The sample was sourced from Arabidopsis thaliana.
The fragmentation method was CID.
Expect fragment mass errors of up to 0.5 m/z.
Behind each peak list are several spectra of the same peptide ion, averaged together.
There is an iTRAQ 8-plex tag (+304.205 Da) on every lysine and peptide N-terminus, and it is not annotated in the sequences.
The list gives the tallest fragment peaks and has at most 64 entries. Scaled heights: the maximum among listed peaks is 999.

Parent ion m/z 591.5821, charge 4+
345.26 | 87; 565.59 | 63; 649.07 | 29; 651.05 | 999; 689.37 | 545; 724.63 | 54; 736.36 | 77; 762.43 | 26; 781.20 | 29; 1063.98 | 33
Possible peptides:
1) VDAVVYLVDAYDKER - tentative
Interpreted peaks:
345.26: b4^2
689.37: b4
736.36: y3